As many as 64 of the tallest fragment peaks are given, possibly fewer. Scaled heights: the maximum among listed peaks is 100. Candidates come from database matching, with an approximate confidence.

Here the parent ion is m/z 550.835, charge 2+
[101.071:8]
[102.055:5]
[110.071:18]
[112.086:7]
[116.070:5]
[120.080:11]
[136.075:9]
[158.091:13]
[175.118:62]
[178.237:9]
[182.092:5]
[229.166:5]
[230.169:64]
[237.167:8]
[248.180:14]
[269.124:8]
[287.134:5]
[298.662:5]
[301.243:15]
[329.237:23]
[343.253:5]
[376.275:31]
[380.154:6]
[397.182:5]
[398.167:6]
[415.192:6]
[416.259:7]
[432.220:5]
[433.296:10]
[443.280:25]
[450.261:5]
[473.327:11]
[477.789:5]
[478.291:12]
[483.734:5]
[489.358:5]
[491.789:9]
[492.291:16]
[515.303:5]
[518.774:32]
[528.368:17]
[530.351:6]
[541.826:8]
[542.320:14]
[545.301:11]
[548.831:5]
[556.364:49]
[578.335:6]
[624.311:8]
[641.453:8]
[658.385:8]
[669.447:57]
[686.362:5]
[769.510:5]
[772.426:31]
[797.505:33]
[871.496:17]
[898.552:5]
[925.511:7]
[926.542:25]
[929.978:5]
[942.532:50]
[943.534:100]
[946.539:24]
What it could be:
* [+229.1629]-VNIIQER, probability 0.70
* [+229.1629]-VNLLQER, probability 0.30
The sequence fits with Ile and with Leu.
Labelled peaks, assuming the first:
- whole tag, 230.169
- y1, 175.118
- b4, 669.447
- b3, 556.364
- b5, 797.505
- y6, 772.426
- b6, 926.542
- b2, 443.280
- b1, 329.237
- a3, 528.368
- a1, 301.243
- precursor-NH3++, 542.320
- y1-NH3, 158.091
- y4, 545.301
- imm Q, 101.071
- precursor-H2O++, 541.826
- y5, 658.385
- a4, 641.453
- imm R-NH3, 112.086
- y3-NH3, 415.192
- imm E, 102.055
- y3, 432.220
- y2-NH3, 287.134
- a5, 769.510
- a6, 898.552

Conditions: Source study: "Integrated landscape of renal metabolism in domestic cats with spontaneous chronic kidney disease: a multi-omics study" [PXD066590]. The sample is from Felis catus. Experimental condition: material: kidney cortex. enzyme=trypsin. The peptides were measured on Orbitrap Fusion Lumos.